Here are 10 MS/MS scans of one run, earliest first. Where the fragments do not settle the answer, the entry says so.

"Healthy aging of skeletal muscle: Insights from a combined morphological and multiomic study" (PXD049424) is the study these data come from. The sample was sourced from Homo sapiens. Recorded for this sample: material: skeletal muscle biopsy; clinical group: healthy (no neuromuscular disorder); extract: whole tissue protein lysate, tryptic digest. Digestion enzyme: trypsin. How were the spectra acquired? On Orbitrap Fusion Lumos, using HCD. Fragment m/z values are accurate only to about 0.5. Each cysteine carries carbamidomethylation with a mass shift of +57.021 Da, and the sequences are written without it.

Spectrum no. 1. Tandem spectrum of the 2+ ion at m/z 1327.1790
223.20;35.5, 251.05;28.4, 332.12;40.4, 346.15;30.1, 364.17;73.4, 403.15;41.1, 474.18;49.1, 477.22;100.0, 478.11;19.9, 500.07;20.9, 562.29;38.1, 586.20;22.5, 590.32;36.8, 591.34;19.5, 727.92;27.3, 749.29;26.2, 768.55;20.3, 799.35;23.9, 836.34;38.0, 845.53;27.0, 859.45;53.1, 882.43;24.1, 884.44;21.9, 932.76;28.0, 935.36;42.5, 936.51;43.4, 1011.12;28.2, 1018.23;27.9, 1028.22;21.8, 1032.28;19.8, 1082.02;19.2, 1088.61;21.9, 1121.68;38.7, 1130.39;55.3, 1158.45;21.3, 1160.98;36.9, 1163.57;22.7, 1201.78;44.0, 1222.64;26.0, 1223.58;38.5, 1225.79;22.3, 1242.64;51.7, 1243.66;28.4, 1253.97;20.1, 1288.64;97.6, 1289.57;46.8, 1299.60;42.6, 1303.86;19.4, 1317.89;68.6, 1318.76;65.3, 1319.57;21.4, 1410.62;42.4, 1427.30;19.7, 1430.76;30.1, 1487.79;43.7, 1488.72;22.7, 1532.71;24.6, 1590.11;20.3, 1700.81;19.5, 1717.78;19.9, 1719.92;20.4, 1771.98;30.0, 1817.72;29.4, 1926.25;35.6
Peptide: HILILHNCQLGMTGEVSFQAANAK via the M+1 peak
P(correct): 0.99
Fragment assignments: a2 = 223.20 | b2 = 251.05 | y3 = 332.12 | b3-H2O = 346.15 | b3 = 364.17 | y4 = 403.15 | y5 = 474.18 | b4 = 477.22 | b4 M+1 = 478.11 | a5 = 562.29 | b5 = 590.32 | y7 = 749.29 | y8 = 836.34 | b15^2 = 859.45 | y9 = 935.36 | y20^2 = 1088.61 | y11 = 1121.68 | b21^2 = 1160.98 | y22^2 = 1201.78 | y12 = 1222.64 | b10 = 1242.64 | b10 M+1 = 1243.66 | b11 = 1299.60 | precursor-H2O^2 = 1317.89 | y14 = 1410.62 | b12 = 1430.76 | b15-NH3 = 1700.81 | b15 = 1717.78

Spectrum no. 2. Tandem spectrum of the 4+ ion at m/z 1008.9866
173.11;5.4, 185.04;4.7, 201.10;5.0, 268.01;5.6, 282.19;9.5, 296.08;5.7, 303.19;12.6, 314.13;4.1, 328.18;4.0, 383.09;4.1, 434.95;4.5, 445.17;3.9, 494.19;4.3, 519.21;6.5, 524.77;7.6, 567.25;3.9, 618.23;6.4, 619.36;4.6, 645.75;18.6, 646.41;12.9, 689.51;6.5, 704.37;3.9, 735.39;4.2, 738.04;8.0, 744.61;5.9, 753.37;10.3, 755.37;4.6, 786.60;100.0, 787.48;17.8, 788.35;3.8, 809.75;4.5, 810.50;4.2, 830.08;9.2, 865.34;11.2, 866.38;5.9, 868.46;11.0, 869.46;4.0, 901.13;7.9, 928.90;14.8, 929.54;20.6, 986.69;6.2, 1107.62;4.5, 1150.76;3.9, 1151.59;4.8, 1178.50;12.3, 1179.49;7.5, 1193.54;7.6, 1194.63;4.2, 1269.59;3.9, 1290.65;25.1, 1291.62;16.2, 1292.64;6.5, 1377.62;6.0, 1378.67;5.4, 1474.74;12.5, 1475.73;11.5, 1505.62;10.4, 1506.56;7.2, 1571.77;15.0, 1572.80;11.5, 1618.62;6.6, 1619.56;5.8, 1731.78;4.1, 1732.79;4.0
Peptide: AEN[+0.9840]EAGVGHPSEPTEILSIEDPTSPPSPPLDLHVTDAGR
P(correct): 0.30
Also possible: AENEAGVGHPSEPTEILSIEDPTSPPSPPLDLHVTDAGR via the M+1 peak, 0.05; something unlisted, 0.65
Fragment assignments for the first candidate: a2 = 173.11 | b2 = 201.10 | y3 = 303.19 | y8^2 = 434.95 | b4 = 445.17 | y5 = 519.21 | y6 = 618.23 | y12^2 = 645.75 | y14^2 = 738.04 | y7 = 755.37 | y15^2 = 786.60 | b16^2 = 810.50 | y16^2 = 830.08 | y8 = 868.46 | y8 M+1 = 869.46 | y18^2 = 928.90 | y19^2 = 986.69 | y21^2 = 1107.62 | y11 = 1193.54 | y11 M+1 = 1194.63 | y12 = 1290.65 | y12 M+1 = 1291.62 | y14 = 1474.74 | y14 M+1 = 1475.73 | y15 = 1571.77 | y15 M+1 = 1572.80 | b17 = 1732.79

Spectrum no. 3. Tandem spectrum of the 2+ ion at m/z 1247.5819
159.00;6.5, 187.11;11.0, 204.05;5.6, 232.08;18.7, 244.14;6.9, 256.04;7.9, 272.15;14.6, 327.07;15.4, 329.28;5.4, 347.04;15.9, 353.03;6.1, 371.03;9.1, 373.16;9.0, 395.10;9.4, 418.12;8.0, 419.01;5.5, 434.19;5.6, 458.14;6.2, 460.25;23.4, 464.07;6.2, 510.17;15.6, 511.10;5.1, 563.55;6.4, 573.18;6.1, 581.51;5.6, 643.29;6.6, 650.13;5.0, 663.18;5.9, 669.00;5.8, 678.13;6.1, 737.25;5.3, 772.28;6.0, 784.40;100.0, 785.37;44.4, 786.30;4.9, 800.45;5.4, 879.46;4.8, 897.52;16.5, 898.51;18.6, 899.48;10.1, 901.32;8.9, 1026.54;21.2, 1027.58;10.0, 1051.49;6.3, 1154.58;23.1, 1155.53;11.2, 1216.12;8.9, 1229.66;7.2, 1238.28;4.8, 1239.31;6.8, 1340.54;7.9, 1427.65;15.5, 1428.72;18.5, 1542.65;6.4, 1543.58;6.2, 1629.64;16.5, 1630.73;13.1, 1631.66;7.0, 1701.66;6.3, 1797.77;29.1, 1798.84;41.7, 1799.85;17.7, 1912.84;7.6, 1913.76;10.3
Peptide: SVCAYDPASDSWQELPNLSTPR via the M+1 peak
P(correct): 0.95
Fragment assignments: b2 = 187.11 | y2 = 272.15 | b3 = 347.04 | y3 = 373.16 | b4 = 418.12 | y4 = 460.25 | y5 = 573.18 | b6-H2O = 678.13 | y7 = 784.40 | y7 M+1 = 785.37 | y8-H2O = 879.46 | y8 = 897.52 | y9 = 1026.54 | y9 M+1 = 1027.58 | y10 = 1154.58 | y10 M+1 = 1155.53 | precursor-H2O^2 = 1238.28 | y11 = 1340.54 | y12 = 1427.65 | y13 = 1542.65 | y13 M+1 = 1543.58 | y14 = 1629.64 | y14 M+1 = 1630.73 | y16 = 1797.77 | y17 = 1912.84 | y17 M+1 = 1913.76

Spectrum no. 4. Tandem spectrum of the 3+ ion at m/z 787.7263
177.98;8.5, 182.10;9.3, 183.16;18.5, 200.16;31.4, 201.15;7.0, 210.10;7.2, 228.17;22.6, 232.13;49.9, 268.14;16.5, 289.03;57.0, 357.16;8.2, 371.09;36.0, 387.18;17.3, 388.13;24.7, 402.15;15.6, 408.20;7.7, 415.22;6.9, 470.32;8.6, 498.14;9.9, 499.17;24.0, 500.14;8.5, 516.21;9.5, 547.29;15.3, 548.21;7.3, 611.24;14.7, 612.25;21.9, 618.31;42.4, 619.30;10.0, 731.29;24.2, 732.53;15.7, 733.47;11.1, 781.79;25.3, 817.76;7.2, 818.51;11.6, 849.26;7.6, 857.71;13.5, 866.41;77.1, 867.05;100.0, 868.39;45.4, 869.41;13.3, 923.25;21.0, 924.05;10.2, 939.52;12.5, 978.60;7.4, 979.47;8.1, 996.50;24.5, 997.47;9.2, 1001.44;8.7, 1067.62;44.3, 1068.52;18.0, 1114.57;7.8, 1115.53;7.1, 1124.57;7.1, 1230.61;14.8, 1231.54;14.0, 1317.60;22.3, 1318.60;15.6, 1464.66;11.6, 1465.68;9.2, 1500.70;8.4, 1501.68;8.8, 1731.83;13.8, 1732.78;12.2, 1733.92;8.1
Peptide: QVCQLPGLFSYAQ[+0.9840]HIASIDGR
P(correct): 0.70
Also possible: QVCQLPGLFSYAQHIASIDGR via the M+1 peak, 0.10; something unlisted, 0.20
Fragment assignments for the first candidate: a2 = 200.16 | b2-H2O = 210.10 | b2 = 228.17 | y2 = 232.13 | b3-NH3 = 371.09 | b3 = 388.13 | b4-H2O = 498.14 | b4-NH3 or y9^2 = 499.17 | b4 = 516.21 | y5 = 547.29 | y5 M+1 = 548.21 | b5-H2O = 611.24 | b5-NH3 = 612.25 | y6 = 618.31 | y6 M+1 = 619.30 | y7 = 731.29 | precursor-H2O^3 = 781.79 | y15^2 = 818.51 | y16^2 = 867.05 | y8 = 868.39 | y8 M+1 = 869.41 | y18-H2O^2 = 978.60 | y9-H2O = 979.47 | y9 = 997.47 | y19^2 = 1067.62

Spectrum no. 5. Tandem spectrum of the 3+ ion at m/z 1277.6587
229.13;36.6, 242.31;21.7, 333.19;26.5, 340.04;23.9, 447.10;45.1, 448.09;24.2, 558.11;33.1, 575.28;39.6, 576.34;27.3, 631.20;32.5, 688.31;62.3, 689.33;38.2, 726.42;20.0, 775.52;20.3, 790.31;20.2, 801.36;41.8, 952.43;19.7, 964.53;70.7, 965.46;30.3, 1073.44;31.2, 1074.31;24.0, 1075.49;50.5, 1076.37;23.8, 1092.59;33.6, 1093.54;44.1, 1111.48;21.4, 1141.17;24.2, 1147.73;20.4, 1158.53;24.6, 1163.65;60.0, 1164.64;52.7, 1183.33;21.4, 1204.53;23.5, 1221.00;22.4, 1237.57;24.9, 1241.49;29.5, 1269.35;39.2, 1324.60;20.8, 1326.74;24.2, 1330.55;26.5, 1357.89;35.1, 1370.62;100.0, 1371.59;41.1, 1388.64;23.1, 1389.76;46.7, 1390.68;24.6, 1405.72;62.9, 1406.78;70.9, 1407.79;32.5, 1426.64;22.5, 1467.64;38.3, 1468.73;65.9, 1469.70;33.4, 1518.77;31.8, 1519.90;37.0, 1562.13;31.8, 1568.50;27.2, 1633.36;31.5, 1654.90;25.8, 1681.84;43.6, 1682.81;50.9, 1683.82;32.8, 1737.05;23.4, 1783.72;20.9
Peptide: IDEPLEGSEDRIITITGTQDQIQNAQYLLQNSVK via the M+1 peak
P(correct): 0.75
Also possible: IDEPLEGSEDRIITITGTQDQIQNAQ[+0.9840]YLLQNSVK, 0.10; something unlisted, 0.15
Fragment assignments for the first candidate: b2 = 229.13 | y3 = 333.19 | b3-H2O = 340.04 | y4 = 447.10 | y5 = 575.28 | y6 = 688.31 | a7 = 726.42 | y7 = 801.36 | b9-H2O = 952.43 | y8 = 964.53 | y8 M+1 = 965.46 | y19^2 = 1075.49 | y9 = 1092.59 | b21-H2O^2 = 1147.73 | y31^3 = 1158.53 | y10 = 1163.65 | y10 M+1 = 1164.64 | b22-NH3^2 or b22-H2O^2 = 1204.53 | b11 = 1241.49 | y12-NH3 = 1388.64 | y12 = 1405.72 | b13 = 1467.64 | y13 = 1518.77 | y13 M+1 = 1519.90 | b15 = 1681.84 | b15 M+1 = 1682.81 | y31^2 = 1737.05

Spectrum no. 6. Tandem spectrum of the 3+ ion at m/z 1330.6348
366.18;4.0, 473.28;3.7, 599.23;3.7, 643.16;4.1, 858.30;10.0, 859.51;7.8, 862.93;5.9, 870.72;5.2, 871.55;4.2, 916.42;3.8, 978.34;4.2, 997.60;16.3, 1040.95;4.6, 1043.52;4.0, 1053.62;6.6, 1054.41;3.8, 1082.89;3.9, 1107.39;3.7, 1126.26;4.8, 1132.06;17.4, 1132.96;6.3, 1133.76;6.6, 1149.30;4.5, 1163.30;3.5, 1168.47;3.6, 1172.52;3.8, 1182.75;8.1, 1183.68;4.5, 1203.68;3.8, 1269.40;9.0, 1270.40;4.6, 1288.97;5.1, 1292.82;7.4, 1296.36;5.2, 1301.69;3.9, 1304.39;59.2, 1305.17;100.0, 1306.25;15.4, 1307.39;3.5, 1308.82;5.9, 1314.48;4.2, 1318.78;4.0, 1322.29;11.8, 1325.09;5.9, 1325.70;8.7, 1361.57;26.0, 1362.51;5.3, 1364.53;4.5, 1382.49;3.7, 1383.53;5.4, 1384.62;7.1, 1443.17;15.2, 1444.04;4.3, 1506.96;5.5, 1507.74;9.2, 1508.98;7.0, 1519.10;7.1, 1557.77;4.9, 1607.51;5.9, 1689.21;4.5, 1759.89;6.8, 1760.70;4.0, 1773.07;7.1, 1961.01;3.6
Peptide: DNKDGSCTVEYIPFTPGDYDVN[+0.9840]ITFGGRPIPGSPFR
P(correct): 0.30
Also possible: something unlisted, 0.70
Fragment assignments: b4 = 473.28 | b6-H2O = 599.23 | y16^2 = 858.30 | y18^2 = 997.60 | y21^2 = 1132.06 | y22^2 = 1182.75 | b11 = 1269.40 | b11 M+1 = 1270.40 | b23^2 = 1301.69 | y24^2 = 1304.39 | y25^2 = 1361.57 | b12-H2O = 1364.53 | b12 = 1382.49 | y26^2 = 1443.17 | y29^2 = 1607.51

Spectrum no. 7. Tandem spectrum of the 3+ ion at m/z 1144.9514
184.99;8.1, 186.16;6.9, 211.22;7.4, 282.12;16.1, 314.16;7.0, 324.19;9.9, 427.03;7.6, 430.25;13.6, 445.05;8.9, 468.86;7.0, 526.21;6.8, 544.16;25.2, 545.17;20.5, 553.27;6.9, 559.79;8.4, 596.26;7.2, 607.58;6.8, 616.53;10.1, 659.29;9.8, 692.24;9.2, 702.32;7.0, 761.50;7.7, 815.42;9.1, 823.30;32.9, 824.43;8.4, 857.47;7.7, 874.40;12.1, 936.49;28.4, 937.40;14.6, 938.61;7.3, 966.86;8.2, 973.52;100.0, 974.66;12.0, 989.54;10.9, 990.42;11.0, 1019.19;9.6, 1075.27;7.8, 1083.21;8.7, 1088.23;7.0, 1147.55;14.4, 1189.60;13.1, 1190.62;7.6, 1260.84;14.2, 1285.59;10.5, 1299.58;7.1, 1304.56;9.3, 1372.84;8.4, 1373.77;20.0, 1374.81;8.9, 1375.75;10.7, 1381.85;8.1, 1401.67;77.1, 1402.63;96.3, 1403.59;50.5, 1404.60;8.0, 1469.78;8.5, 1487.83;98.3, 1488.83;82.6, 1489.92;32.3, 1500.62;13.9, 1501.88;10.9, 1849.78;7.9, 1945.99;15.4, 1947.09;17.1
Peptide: LERPLVDLPLLLDPPSYVPDTVDLTDDALAR via the M+1 peak
P(correct): 0.75
Also possible: something unlisted, 0.25
Fragment assignments: y4 = 430.25 | b8^2 = 468.86 | y7 = 761.50 | b7 = 823.30 | b7 M+1 = 824.43 | y8-NH3 = 857.47 | y8 = 874.40 | b8 = 936.49 | b8 M+1 = 937.40 | b17^2 = 966.86 | y9 = 989.54 | y11 = 1189.60 | y11 M+1 = 1190.62 | y12 = 1304.56 | b12 = 1372.84 | y13 = 1401.67 | b13-H2O = 1469.78 | b13 = 1487.83 | b13 M+1 = 1488.83 | y14 = 1500.62 | b27^2 = 1501.88

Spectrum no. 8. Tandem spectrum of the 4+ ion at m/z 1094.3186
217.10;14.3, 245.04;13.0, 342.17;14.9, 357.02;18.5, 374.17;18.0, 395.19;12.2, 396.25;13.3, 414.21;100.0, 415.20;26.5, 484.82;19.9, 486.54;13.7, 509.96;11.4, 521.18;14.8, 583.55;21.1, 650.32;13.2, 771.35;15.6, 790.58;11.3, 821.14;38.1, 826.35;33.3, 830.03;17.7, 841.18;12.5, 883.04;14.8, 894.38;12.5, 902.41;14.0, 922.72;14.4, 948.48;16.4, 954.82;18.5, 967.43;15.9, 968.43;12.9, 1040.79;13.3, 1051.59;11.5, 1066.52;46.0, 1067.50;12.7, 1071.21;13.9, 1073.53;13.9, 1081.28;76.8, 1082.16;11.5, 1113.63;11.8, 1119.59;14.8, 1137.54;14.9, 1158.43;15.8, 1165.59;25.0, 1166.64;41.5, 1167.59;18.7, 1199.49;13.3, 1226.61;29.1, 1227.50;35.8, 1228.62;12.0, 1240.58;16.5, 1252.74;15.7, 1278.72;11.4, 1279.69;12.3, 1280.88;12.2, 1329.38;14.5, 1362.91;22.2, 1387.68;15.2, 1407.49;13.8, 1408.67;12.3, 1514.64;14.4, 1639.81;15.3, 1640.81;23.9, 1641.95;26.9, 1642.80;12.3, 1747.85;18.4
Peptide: SAIRDNNPVVVLENELMYGVPFEFPPEAQ[+0.9840]SKDFLIPIGK
P(correct): 0.70
Also possible: something unlisted, 0.30
Fragment assignments: y4-H2O = 396.25 | y4 = 414.21 | y4 M+1 = 415.20 | b11^2 = 583.55 | b7 = 771.35 | y15^2 = 821.14 | b15^2 = 826.35 | y8 = 902.41 | b17^2 = 948.48 | b9 = 967.43 | b10 = 1066.52 | b10 M+1 = 1067.50 | y19^2 = 1081.28 | a11 = 1137.54 | b11 = 1165.59 | y22^2 = 1240.58 | b12 = 1278.72 | y24^2 = 1362.91 | y15 = 1640.81 | y15 M+1 = 1641.95

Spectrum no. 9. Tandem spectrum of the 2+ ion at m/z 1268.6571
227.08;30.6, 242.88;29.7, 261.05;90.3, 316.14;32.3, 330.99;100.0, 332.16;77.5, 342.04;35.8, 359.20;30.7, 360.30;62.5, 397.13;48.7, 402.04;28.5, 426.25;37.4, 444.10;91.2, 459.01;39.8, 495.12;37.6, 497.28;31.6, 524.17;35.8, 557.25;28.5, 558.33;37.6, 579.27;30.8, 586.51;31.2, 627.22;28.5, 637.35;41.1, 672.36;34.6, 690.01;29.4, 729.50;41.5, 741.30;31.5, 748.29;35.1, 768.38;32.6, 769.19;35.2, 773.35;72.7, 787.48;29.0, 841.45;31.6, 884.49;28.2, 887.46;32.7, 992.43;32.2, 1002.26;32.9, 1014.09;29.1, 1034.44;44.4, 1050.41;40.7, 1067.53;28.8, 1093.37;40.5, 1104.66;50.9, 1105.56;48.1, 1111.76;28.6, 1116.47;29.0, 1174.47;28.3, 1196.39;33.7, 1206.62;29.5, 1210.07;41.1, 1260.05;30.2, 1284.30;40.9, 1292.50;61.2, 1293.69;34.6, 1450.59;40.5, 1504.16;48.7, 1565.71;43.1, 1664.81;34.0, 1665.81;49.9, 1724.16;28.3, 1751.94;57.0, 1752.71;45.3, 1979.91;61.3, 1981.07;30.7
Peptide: MAQLLDLSVDESEAFLSN[+0.9840]LVVNK
P(correct): 0.35
Also possible: something unlisted, 0.65
Fragment assignments: y2-H2O = 242.88 | y2 = 261.05 | b3 = 330.99 | y3-H2O = 342.04 | y3 = 360.30 | b4 = 444.10 | y4 = 459.01 | b5 = 557.25 | b6 = 672.36 | b7-NH3 = 768.38 | y8 = 887.46 | y9 = 1034.44 | y13 = 1450.59 | y14 = 1565.71 | y15 = 1664.81 | y16 = 1751.94 | y18 = 1979.91 | y18 M+1 = 1981.07

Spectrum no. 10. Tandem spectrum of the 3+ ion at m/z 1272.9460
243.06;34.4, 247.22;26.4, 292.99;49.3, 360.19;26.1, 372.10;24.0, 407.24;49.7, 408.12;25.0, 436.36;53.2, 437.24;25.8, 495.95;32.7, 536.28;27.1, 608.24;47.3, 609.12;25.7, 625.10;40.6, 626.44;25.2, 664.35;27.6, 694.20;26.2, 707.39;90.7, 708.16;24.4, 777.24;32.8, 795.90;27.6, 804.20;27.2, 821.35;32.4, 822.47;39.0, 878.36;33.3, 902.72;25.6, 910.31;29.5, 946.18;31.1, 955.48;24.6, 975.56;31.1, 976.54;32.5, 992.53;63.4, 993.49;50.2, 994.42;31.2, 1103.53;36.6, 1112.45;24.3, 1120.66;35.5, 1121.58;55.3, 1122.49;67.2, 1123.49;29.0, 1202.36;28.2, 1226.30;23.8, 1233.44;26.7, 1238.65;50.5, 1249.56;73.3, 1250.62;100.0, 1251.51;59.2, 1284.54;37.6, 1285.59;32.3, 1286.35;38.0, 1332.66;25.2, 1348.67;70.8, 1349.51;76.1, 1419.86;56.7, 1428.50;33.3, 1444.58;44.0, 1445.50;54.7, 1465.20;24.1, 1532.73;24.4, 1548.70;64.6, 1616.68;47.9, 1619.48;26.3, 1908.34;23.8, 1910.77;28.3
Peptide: ATPPQIVNGDQYCGDYELFVEAVEQNTLQEFLK via the M+1 peak
P(correct): 0.40
Also possible: ATPPQIVN[+0.9840]GDQYCGDYELFVEAVEQNTLQEFLK, 0.40; something unlisted, 0.20
Fragment assignments for the first candidate: y3 = 407.24 | y4 = 536.28 | b6 = 608.24 | y5 = 664.35 | b7 = 707.39 | y6 = 777.24 | b8 = 821.35 | b9 or y7 = 878.36 | y8 = 992.53 | b11-H2O or y9-NH3 = 1103.53 | y9 = 1120.66 | b11 = 1121.58 | y10 = 1249.56 | b12 or b23^2 = 1284.54 | y11 = 1348.67 | y12 = 1419.86 | b13 = 1444.58 | y13 = 1548.70 | b15 = 1616.68